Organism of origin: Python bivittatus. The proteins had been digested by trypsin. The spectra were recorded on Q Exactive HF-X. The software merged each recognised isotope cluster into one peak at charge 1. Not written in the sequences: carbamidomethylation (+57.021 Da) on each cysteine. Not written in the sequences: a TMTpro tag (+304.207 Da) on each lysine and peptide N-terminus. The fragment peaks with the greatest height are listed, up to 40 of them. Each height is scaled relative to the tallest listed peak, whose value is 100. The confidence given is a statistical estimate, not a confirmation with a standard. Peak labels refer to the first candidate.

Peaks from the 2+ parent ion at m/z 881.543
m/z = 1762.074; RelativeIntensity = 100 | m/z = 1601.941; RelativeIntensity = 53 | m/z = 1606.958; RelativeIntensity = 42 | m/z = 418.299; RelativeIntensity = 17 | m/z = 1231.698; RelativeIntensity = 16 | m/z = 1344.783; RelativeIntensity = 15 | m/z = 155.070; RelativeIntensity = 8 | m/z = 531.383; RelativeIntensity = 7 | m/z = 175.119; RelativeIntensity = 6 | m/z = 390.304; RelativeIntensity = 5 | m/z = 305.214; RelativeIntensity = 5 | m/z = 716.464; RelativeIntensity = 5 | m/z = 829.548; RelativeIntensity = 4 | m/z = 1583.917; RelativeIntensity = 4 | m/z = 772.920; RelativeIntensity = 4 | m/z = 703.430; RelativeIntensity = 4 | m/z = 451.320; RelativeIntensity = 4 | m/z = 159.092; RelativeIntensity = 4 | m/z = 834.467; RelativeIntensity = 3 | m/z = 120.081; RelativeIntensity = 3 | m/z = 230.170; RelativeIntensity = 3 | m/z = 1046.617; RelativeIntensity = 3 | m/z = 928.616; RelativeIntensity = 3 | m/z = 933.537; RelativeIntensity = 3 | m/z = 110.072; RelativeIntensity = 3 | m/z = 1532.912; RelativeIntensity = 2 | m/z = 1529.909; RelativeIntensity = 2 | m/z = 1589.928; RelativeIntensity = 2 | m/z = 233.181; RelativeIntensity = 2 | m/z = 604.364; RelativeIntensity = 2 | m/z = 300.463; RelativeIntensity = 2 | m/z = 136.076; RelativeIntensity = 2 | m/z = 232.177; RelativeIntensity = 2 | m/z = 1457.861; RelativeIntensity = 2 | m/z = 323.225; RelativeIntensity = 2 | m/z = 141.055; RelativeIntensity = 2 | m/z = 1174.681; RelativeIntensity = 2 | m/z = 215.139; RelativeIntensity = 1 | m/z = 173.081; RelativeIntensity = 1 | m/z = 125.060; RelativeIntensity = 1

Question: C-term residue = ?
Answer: The residue is arginine (R).

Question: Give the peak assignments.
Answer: {"175.119": "y1 +R", "834.467": "y8", "933.537": "y9 +V", "1046.617": "y10 +I", "1174.681": "y11 +Q", "1231.698": "y12 +G", "1344.783": "y13 +I", "418.299": "b1 +L", "531.383": "b2 +I", "716.464": "b4 +GQ", "829.548": "b5 +I", "928.616": "b6 +V", "1457.861": "b12-NH3", "390.304": "a1", "1762.074": "precursor", "305.214": "whole tag"}

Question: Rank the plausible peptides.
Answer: LIGQIVSSITASLR
P(correct): 99%
Close rivals: nothing close

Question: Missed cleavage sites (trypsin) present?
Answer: None.